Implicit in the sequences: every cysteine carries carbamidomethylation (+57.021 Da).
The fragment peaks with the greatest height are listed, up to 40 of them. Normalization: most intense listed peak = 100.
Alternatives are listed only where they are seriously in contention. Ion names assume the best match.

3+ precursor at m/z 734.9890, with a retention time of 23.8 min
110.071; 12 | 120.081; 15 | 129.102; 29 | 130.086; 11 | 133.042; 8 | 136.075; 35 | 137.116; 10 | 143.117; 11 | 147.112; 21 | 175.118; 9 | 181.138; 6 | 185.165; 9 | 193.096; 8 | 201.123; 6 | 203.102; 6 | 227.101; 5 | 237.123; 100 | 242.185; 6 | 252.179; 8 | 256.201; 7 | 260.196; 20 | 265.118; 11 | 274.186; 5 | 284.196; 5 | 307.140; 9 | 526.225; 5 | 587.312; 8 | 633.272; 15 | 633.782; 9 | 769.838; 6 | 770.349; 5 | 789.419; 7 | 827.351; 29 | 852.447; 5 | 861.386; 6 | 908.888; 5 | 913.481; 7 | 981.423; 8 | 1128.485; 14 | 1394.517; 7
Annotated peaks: 147.112 (y1 +K); 260.196 (y2 +I); 981.423 (y8); 1128.485 (y9 +F); 633.272 (y10^2+ +H); 769.838 (y13^2+ +ATT); 827.351 (y14^2+ +D); 908.888 (y15^2+ +Y); 129.102 (y1-H2O); 130.086 (y1-NH3); 242.185 (y2-H2O); 110.071 (Imm-H); 120.081 (Imm-F); 133.042 (Imm-C(cam)); 136.075 (Imm-Y)
Peptide call: [Acetyl]-SRTYDATTHFETTCDDIK (confidence 90%)
Modified residues: acetylation on the N-terminus
Monoisotopic mass: 2201.9535 Da
Explained intensity: 46%
Bonds covered: 8 of 17
Protein match: Rab GDP dissociation inhibitor beta (GDI2, P50395)
Protein positions: 401-418
Species: Homo sapiens
Stretches of unproven order: S1-T3, A6-T8, E11-D16

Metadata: Organism(s): Homo sapiens. These are HCD spectra.